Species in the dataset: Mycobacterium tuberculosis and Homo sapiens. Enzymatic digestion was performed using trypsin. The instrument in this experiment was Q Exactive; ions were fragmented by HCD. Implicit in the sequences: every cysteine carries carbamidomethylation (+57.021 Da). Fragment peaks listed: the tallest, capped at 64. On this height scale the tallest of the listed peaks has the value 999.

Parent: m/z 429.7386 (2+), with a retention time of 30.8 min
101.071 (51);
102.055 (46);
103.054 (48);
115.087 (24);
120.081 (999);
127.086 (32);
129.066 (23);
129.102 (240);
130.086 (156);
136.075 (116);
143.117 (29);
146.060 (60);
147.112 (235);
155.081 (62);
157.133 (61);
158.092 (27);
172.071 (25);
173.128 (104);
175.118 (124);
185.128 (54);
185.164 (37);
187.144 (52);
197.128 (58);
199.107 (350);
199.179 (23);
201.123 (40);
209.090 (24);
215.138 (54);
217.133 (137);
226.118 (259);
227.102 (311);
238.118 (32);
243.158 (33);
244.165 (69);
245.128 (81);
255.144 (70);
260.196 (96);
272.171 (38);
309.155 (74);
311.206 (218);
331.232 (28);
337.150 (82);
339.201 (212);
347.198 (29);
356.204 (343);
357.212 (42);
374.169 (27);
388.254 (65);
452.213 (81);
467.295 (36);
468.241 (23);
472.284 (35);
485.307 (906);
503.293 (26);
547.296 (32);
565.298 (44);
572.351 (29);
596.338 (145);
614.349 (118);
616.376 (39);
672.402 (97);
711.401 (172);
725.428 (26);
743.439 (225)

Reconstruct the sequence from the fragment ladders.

The precursor ion (m/z 429.7386, charge 2+) has a neutral mass of 857.463 Da.

y ladder from the C-terminus, baseline water + proton = 19.018:
y1 147.112: +128.094 = K
y2 260.196: +113.084 = L/I
y3 331.232: +71.036 = A
y4 388.254: +57.022 = G
y5 485.307: +97.053 = P
y6 614.349: +129.042 = E
y7 711.401: +97.052 = P
What remains between the final y ion and the whole peptide (MH+)? 147.07 = F

Start at 1.007 (a proton) and follow the b series from the N-terminus:
b2 245.128: +244.121 = a gap that may be F + P, or L/I + M (this step gives no order)
b3 374.169: +129.041 = E

This spectrum was matched to FPEPGAIK, which has a computed mass of 857.465 Da. The masses do not tell L from I, so that choice is not read from the ladders.

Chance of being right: 99%
Assignments:
101.071	internal GA-CO
102.055	imm. E
120.081	imm. F
127.086	internal PG-CO
129.066	internal GA
129.102	y1-H2O
130.086	y1-NH3
147.112	y1
155.081	internal PG
157.133	internal AI-CO
185.128	internal AI
199.107	internal PE-CO
209.090	internal PE-H2O
217.133	a2
226.118	internal PGA
227.102	internal PE
243.158	y5++
245.128	b2
260.196	y2
331.232	y3
339.201	internal PGAI
347.198	y7-H2O++
356.204	y7++
374.169	b3
388.254	y4
452.213	internal PEPGA
485.307	y5
565.298	internal PEPGAI
596.338	y6-H2O
614.349	y6
711.401	y7